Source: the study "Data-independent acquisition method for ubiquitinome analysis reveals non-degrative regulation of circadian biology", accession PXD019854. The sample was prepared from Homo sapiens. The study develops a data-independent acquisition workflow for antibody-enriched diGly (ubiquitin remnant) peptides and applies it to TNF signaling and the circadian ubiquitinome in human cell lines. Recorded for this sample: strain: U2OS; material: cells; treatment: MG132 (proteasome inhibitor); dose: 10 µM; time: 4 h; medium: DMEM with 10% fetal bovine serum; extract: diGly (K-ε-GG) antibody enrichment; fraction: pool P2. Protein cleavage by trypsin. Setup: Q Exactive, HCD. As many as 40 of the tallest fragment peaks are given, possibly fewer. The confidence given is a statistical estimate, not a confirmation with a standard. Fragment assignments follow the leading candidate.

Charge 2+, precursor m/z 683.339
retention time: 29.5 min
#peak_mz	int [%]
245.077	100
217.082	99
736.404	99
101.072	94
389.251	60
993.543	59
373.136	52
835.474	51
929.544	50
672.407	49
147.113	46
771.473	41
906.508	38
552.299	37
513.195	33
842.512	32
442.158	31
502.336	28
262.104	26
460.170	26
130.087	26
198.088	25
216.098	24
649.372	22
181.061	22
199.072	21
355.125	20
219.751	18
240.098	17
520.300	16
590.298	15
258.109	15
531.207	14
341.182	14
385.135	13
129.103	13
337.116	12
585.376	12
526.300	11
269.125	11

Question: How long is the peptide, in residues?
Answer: It has 11 residues.

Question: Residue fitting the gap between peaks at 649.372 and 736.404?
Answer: The residue matching the gap of 87.032 is serine (S), residue mass 87.032.

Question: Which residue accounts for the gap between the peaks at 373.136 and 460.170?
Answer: A difference of 87.034 is observed; it matches serine (S), residue mass 87.032.

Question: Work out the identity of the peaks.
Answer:
147.113	y1+ +K
389.251	y2+ +K[+114.0429]
502.336	y3+ +L
649.372	y4+ +M[+15.9949]
736.404	y5+ +S
835.474	y6+ +V
906.508	y7+ +A
993.543	y8+ +S
245.077	b2+ +DE
373.136	b3+ +Q
460.170	b4+ +S
531.207	b5+ +A
129.103	y1-H2O+
130.087	y1-NH3+
585.376	y4-CH4SO+
672.407	y5-CH4SO+
771.473	y6-CH4SO+
842.512	y7-CH4SO+
929.544	y8-CH4SO+
552.299	y9-H2O++
355.125	b3-H2O+
442.158	b4-H2O+
513.195	b5-H2O+
217.082	a2+
198.088	int. QS-H2O
216.098	int. QS
240.098	int. EQ-H2O
258.109	int. EQ
590.298	int. SM[+15.9949]LK[+114.0429]
101.072	immonium Q

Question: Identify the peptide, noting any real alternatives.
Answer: DEQSAVSM[+15.9949]LK[+114.0429]K, probability 99%